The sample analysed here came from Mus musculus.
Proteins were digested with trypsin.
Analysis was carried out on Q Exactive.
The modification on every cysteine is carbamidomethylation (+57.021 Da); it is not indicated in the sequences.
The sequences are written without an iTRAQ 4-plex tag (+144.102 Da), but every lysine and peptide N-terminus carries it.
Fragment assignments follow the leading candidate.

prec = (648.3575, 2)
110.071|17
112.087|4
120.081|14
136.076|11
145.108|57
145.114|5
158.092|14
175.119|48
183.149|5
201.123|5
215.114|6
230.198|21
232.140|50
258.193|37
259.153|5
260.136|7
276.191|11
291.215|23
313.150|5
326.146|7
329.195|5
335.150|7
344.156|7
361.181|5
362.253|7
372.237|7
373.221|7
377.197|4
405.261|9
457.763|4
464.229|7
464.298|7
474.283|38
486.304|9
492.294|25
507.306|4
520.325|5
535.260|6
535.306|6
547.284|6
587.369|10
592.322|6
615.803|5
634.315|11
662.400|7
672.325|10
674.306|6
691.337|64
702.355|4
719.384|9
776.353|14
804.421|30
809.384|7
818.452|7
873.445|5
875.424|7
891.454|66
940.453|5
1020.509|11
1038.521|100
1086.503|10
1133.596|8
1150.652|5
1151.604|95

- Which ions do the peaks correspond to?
  175.119: y1+ +R; 232.140: y2+ +G; 361.181: y3+ +E; 547.284: y5+ +SV; 634.315: y6+ +S; 691.337: y7+ +G; 804.421: y8+ +I; 891.454: y9+ +S; 1038.521: y10+ +F; 258.193: b1+ +L; 405.261: b2+ +F; 492.294: b3+ +S; 662.400: b5+ +IG; 158.092: y1-NH3+; 215.114: y2-NH3+; 344.156: y3-NH3+; 674.306: y7-NH3+; 873.445: y9-H2O+; 1020.509: y10-H2O+; 474.283: b3-H2O+; 587.369: b4-H2O+; 818.452: b7-H2O+; 230.198: a1+; 464.298: a3+; 201.123: internal-SI; 112.087: R-NH3 immonium; 120.081: F immonium; 145.108: intact tag

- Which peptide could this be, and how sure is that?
  LFSIGSSVEGR (99%)

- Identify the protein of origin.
  Carboxypeptidase D (Cpd, O89001), residues 87 to 97.

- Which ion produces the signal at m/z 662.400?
  The annotation at m/z 662.400 is b5+, which stands for the first 5 residues (LFSIG), charge 1+.

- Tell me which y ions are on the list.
  y1, y2, y3, y5, y6, y7, y8, y9 and y10.

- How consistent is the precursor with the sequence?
  From the calculated m/z, 648.3574, an error of +0.1 ppm follows.